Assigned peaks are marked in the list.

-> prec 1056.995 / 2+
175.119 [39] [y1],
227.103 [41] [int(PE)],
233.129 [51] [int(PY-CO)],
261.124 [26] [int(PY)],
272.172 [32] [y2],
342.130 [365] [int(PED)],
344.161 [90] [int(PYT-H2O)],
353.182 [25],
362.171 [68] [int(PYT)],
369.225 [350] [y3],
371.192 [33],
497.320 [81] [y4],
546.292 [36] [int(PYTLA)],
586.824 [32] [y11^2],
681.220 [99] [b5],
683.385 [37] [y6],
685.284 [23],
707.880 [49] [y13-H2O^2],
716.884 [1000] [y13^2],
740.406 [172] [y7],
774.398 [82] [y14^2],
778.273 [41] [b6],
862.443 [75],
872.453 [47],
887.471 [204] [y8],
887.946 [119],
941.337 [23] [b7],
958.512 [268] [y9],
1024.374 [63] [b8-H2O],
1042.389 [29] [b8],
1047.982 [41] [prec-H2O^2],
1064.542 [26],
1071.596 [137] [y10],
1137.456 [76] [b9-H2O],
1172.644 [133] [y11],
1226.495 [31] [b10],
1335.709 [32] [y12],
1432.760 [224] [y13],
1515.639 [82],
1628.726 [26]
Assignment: (-17.03)-QC(+125.05)PEDPYTLAFGGEKPPR, probability 99%
Mods: cyclisation to pyroglutamate on the N-terminus and N-ethylmaleimide on C2; Matched intensity: 90%; Bond coverage: 13 of 17; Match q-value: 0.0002; Protein match: Periodic tryptophan protein 1 homolog (nclb, A1Z8D0); Residues: 420-437; Precursor neutral mass: 2111.975 Da

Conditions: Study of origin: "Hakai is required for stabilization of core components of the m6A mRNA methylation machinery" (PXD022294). Taxonomy: Drosophila melanogaster. Conditions of this sample: strain: S2R+; material: cells; silac mix: Hakai knockdown (heavy) vs lacZ control knockdown (light), forward. Proteolysis was carried out with trypsin. Mass spectrometer Q Exactive Plus, fragmentation HCD.